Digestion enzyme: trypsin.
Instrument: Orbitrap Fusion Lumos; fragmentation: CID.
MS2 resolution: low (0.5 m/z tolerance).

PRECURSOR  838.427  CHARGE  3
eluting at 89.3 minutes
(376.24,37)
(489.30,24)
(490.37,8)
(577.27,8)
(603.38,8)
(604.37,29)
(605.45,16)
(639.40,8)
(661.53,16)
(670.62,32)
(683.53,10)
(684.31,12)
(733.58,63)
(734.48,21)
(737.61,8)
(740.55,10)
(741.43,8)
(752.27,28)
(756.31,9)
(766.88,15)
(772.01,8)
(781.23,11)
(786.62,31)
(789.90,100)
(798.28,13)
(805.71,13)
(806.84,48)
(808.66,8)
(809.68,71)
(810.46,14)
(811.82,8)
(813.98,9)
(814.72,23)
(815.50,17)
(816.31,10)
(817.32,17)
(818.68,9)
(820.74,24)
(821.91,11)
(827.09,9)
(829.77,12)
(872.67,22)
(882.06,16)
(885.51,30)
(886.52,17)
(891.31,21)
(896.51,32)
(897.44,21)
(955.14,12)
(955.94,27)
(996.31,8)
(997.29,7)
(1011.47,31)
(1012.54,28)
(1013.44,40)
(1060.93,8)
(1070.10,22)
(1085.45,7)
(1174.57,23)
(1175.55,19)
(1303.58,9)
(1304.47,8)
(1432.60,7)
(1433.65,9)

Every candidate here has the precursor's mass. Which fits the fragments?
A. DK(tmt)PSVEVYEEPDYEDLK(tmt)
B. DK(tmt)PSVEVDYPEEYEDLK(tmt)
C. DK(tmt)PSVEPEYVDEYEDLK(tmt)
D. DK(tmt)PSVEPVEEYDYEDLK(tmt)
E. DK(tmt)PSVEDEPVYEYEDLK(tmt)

Answer: D
A count of matched b and y ions gives 15 for A, 12 for B, 12 for C, 19 for D and 12 for E.

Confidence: 99%
Fragment matches: 376.24 is y1; 489.30 is y2; 490.37 is y2 M+1; 604.37 is y3; 639.40 is b4-H2O; 661.53 is b10-H2O 2+; 670.62 is b10 2+; 733.58 is y4; 734.48 is y4 M+1; 752.27 is b11 2+; 756.31 is b5; 809.68 is b12 2+; 882.06 is b13-H2O 2+; 885.51 is b6; 886.52 is b6 M+1; 891.31 is b13 2+; 896.51 is y5; 897.44 is y5 M+1; 955.94 is b14 2+; 1011.47 is y6; 1013.44 is b15 2+; 1174.57 is y7; 1175.55 is y7 M+1; 1303.58 is y8; 1304.47 is y8 M+1; 1432.60 is y9